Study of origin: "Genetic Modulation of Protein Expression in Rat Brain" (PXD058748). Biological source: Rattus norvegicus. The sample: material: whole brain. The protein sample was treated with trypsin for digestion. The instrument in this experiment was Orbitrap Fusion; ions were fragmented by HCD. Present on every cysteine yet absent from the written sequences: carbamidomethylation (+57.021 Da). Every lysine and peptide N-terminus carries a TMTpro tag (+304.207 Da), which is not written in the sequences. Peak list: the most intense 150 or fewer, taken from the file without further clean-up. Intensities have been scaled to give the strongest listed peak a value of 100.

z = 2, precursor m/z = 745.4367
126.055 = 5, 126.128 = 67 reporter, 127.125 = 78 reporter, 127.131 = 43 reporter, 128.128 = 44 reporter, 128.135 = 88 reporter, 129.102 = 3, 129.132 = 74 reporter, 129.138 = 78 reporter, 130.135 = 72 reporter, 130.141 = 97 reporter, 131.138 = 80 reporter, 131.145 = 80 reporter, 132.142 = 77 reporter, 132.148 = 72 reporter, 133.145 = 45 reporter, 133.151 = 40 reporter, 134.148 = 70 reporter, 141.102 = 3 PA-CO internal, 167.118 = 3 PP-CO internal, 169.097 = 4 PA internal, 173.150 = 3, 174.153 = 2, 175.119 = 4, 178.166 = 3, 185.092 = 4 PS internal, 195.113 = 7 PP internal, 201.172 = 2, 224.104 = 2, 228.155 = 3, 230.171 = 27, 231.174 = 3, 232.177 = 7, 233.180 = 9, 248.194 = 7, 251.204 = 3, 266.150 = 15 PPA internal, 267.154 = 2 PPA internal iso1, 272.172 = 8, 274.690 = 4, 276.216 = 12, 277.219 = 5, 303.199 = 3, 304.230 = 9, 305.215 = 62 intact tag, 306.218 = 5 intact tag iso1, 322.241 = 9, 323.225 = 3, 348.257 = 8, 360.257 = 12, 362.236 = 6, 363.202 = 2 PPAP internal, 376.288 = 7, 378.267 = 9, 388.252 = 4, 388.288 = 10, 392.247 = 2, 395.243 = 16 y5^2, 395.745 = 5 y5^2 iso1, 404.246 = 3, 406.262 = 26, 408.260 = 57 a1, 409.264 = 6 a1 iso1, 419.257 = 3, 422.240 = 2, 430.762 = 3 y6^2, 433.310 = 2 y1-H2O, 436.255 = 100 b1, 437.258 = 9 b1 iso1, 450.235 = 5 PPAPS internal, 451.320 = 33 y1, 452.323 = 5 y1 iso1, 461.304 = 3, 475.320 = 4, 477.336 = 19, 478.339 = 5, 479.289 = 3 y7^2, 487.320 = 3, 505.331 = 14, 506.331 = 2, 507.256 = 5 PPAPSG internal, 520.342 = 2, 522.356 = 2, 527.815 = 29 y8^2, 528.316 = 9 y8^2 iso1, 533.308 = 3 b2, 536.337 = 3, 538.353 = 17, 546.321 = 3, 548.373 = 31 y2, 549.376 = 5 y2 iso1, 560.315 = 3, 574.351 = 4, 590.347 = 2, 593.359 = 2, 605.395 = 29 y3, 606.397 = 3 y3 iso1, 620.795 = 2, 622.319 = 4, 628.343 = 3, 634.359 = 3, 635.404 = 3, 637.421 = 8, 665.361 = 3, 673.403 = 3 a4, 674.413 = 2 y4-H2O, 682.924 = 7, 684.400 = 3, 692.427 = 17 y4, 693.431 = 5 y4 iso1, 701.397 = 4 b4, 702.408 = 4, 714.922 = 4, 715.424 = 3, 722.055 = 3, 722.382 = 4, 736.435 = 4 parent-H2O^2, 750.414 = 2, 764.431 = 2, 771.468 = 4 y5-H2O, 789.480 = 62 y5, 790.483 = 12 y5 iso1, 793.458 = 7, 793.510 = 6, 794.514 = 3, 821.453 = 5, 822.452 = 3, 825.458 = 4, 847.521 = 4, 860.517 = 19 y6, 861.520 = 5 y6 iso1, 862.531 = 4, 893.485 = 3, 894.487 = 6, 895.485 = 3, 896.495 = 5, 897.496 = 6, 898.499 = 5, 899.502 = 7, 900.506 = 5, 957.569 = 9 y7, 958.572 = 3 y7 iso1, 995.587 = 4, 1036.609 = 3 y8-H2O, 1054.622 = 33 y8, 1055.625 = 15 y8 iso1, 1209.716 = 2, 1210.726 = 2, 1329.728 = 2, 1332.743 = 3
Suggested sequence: MPPAPSGPK
Assignment confidence: confident
Formula: C55[13C]14H114N12[15N]4O17S
Theoretical neutral mass: 1488.8620 Da
Mass error: -2.1 ppm
Intensity explained: 79%
Organism: Rattus norvegicus
Neutral mass: 1488.859 Da